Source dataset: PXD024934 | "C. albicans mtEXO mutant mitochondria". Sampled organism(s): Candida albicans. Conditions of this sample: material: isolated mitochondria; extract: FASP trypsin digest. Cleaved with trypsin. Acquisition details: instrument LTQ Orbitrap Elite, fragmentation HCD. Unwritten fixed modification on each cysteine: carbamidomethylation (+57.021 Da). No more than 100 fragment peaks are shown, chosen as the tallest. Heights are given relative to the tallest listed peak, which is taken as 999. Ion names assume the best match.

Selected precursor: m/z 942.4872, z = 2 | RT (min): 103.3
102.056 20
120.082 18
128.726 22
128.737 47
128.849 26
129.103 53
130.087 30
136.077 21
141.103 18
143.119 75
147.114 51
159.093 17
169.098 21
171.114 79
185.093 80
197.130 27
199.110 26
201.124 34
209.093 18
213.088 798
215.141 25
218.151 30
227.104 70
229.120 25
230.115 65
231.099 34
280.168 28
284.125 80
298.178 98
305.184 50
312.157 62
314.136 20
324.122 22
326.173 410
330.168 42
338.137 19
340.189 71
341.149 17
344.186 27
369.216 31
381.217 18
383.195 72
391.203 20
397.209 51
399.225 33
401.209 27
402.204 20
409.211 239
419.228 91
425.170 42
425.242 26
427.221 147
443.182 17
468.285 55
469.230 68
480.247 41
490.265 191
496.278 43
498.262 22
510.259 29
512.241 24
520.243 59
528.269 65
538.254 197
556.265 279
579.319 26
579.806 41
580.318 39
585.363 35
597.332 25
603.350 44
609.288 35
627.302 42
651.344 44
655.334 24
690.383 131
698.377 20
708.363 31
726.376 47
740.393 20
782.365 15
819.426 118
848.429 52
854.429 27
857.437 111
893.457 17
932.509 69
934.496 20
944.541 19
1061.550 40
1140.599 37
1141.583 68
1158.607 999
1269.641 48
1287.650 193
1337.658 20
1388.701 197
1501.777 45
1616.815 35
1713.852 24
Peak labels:
147.11,y1 +K
218.15,y2 +A
305.18,y3 +S
419.23,y4 +N
490.27,y5 +A
603.35,y6 +I
690.38,y7 +S
819.43,y8 +E
932.51,y9 +I
1061.55,y10 +E
1158.61,y11 +P
579.81,y11 2+
1287.65,y12 +E
1388.70,y13 +T
1501.78,y14 +L
1616.82,y15 +D
1713.85,y16 +P
857.44,y16 2+
171.11,b2 +VA
383.20,b4 +PD
496.28,b5 +L
597.33,b6 +T
726.38,b7 +E
129.10,y1-H2O
130.09,y1-NH3
201.12,y2-NH3
402.20,y4-NH3
1140.60,y11-H2O
1141.58,y11-NH3
1269.64,y12-H2O
848.43,y16-H2O 2+
579.32,b6-H2O
708.36,b7-H2O
143.12,a2
468.29,a5
698.38,a7
141.10,internal-AP-CO
169.10,internal-AP
185.09,internal-PD-CO
197.13,internal-LT-H2O
199.11,internal-EP-CO
209.09,internal-EP-H2O
213.09,internal-PD
215.14,internal-LT
227.10,internal-EP
229.12,internal-DL
231.10,internal-TE
284.13,internal-APD
312.16,internal-DLT-H2O
326.17,internal-PDL
330.17,internal-DLT
340.19,internal-PEI
344.19,internal-LTE
397.21,internal-APDL
401.21,internal-ESIA
427.22,internal-PDLT
469.23,internal-EPEI
556.27,internal-PDLTE
102.06,E immonium
Interpretation: VAPDLTEPEIESIANSAK (0.99)
Modifications: none
Mass error: +4.0 ppm
Bonds covered: 16 of 17
Protein: Dihydroorotate dehydrogenase (quinone), mitochondrial (URA9, Q874I4)
Organism: Candida albicans
Neutral mass: 1882.960 Da